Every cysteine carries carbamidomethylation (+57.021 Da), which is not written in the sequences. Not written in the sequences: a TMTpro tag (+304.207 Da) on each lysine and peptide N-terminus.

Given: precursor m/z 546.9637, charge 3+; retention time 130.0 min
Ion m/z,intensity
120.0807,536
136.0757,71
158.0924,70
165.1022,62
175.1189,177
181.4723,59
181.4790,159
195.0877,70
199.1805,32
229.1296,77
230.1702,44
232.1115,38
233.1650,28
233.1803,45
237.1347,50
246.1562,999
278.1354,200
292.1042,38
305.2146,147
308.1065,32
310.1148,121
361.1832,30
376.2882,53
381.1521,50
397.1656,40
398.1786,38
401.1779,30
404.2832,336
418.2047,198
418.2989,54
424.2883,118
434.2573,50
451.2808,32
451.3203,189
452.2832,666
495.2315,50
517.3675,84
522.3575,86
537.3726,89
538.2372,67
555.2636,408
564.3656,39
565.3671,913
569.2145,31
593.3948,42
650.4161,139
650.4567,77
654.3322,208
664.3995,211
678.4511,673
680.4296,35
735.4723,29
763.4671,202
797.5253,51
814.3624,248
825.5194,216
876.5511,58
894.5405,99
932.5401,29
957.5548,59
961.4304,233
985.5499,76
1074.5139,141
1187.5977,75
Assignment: FLLFCVHGDAR
Conf.: 0.99
Also possible: n/a
PTMs: only the fixed ones | Calculated mass: 1637.8673 Da | Explained intensity: 74% | Backbone bonds with an ion: 10 of 10 | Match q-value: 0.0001 | Measured neutral mass: 1637.869 Da | Residues whose order the peaks leave open: none
Labelled peaks:
  120.0807 immonium F
  158.0924 y1-NH3
  175.1189 y1
  195.0877 internal HG
  229.1296 y2-NH3
  237.1347 internal VH
  246.1562 y2
  278.1354 y5^2
  305.2146 whole tag
  308.1065 internal FC
  310.1148 internal HGD
  361.1832 y3
  381.1521 internal HGDA
  397.1656 internal CVH
  401.1779 y4-NH3
  418.2047 y4
  424.2883 a1
  452.2832 b1
  537.3726 a2
  538.2372 y5-NH3
  555.2636 y5
  565.3671 b2
  650.4567 a3
  654.3322 y6
  678.4511 b3
  797.5253 a4
  814.3624 y7
  825.5194 b4
  957.5548 a5
  961.4304 y8
  985.5499 b5
  1074.5139 y9
  1187.5977 y10

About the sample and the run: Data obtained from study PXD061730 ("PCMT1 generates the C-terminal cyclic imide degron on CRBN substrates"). Species listed for the study: Homo sapiens and Mus musculus. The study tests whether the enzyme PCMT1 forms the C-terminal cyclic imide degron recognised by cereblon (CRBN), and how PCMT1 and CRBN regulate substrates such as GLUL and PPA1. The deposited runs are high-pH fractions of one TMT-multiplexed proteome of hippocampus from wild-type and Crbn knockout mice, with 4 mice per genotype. The sample: run type: fraction series; material: hippocampus; tmt channels: wild type and Crbn knockout mice (4 each); fraction: 14. The protease here was trypsin. Instrument used: Orbitrap Eclipse. Fragmentation used: HCD.